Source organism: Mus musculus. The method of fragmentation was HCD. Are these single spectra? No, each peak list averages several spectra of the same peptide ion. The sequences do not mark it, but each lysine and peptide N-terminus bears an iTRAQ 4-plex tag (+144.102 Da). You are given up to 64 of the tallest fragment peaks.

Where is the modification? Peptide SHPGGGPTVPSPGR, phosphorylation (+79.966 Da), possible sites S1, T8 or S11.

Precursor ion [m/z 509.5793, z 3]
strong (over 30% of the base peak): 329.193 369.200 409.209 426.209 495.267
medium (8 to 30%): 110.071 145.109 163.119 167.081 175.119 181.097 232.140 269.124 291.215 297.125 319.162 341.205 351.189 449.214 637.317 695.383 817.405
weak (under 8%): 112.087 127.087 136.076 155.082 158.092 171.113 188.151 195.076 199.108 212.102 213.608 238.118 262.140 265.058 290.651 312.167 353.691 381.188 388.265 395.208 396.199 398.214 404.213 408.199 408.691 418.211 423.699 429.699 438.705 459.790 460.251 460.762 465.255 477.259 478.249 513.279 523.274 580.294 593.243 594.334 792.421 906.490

The location is S11: SHPGGGPTVPS(+79.97)PGR. Fits S11, not T8: y5++ at 297.125, b8++ at 418.211 and y5 at 593.243. The ion evidence from b6++ at 319.162, b2 at 369.200 and b6 at 637.317 matches a modified S11 and not a modification on S1.

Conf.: high
Peak assignments:
imm(H) 110.07
imm(R-NH3) 112.09
internal-PG-CO 127.09
cleaved tag 145.11
internal-PG 155.08
y1-NH3 158.09
internal-PT-CO 171.11
y1 175.12
internal-PT-H2O 181.10
internal-PT 199.11
internal-PGG 212.10
b1 232.14
b4++ 262.14
internal-PS(+79.97) 265.06
internal-PGGG 269.12
b5++ 290.65
y5++ 297.13
y3-NH3 312.17
b6++ 319.16
y3 329.19
a2 341.21
b2-H2O 351.19
b2 369.20
y4-H3PO4 398.21
b8-H2O++ 409.21
b8++ 418.21
y5-H3PO4 495.27
b4 523.27
b5 580.29
y5 593.24
y6-H3PO4 594.33
b6 637.32
y7-H3PO4 695.38
b8-H2O 817.41